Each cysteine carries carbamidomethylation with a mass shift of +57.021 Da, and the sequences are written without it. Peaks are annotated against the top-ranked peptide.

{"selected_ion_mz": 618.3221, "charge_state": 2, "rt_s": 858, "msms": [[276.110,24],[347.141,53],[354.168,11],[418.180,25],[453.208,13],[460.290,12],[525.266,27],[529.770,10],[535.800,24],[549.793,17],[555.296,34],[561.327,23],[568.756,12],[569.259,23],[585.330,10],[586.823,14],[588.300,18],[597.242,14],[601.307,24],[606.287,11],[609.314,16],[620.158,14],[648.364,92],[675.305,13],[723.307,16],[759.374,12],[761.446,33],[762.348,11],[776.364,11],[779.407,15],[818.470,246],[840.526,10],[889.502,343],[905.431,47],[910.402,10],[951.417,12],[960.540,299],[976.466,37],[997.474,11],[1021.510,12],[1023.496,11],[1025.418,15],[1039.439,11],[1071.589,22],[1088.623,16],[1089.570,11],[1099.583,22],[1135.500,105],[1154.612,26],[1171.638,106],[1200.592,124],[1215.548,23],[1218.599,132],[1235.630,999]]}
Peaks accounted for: 347.141 is b3, 418.180 is b4, 535.800 is y11-H2O++, 561.327 is y5, 609.314 is p-H2O++, 648.364 is y6, 761.446 is y7, 776.364 is b8, 818.470 is y8, 889.502 is y9, 960.540 is y10, 1071.589 is y11-NH3, 1235.630 is p
Top hit: M[Oxidation]QAAGLSTEAIK
Reliability: very strong
Mods: oxidation on M1 | Elemental formula: C51H90N14O19S | Mass error: +5.6 ppm | Matched intensity: 67% | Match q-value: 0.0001 | Neutral mass: 1234.630 Da

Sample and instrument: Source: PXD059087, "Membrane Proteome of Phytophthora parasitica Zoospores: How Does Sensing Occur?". Species of origin: Phytophthora nicotianae. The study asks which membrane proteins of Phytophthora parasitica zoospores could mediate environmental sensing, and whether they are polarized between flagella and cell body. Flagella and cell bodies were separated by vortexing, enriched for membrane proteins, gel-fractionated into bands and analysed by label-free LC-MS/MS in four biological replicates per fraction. Sample details: material: zoospore flagella membrane fraction; time: zoospore stage; medium: V8 liquid medium, then 2% water agar for 7 days, zoospores released in water; extract: membrane-enriched (Mem-PER), SDS-PAGE gel band in-gel tryptic digest. The proteins had been digested by trypsin. Which instrument? timsTOF Pro.